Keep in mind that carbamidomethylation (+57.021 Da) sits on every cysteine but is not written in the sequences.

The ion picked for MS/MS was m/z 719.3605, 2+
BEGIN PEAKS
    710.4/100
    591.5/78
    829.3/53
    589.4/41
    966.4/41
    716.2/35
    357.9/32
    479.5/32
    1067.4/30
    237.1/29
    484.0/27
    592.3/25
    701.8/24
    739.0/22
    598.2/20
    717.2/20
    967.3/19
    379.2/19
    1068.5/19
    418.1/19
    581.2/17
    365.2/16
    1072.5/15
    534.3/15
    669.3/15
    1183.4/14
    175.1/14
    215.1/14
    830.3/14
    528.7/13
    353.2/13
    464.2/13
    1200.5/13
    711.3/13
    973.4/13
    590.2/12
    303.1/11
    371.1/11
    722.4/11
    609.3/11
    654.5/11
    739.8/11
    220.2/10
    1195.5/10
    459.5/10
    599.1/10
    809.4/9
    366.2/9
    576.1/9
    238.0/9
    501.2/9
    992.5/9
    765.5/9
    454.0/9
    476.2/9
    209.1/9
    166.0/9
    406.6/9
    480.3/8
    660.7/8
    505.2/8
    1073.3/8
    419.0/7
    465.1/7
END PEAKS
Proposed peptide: ELQTHLSQYYR (0.99)
Modified residues: none; Source protein: Beta propeller domain protein (HMPREF0389_01149, D6GSR2); Residues: 121-131; Species: Filifactor alocis
Annotation: y1 = 175.1; a2 = 215.1; b3-H2O = 353.2; b3 = 371.1; b4-H2O = 454.0; y7++ or y3-NH3 = 484.0; y3 = 501.2; y8++ = 534.3; y9-H2O++ = 589.4; y9++ = 598.2; b5 = 609.3; precursor-H2O++ = 710.4; y5 = 716.2; y5 13C = 717.2; b6 = 722.4; b7 = 809.4; y6 = 829.3; y6 13C = 830.3; y7 = 966.4; y7 13C = 967.3; y8 = 1067.4; y8 13C = 1068.5; y9 = 1195.5

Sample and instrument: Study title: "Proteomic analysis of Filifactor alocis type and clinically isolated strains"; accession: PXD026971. Species: Filifactor alocis. The study compares the whole proteomes of a Filifactor alocis reference strain and nine clinical oral isolates by label-free quantification, in triplicate cultures per strain. Strains carrying the RTX toxin gene ftxA are compared with strains lacking it. Plate-grown cells (FAA, anaerobic, 3 days) suspended in PBS, digested with PreOmics iST kit; nano-LC C18 (EASY-Spray) 110 min gradient, Orbitrap Fusion DDA, HCD ion trap MS/MS; pooled reference sample for Progenesis label-free quantification. Sample details: material: cells; medium: fastidious anaerobe agar; time: 3 days; extract: tryptic digest (PreOmics iST). The digestion used trypsin. MS/MS on Orbitrap Fusion, fragmentation by HCD. Fragment m/z values are accurate only to about 0.5.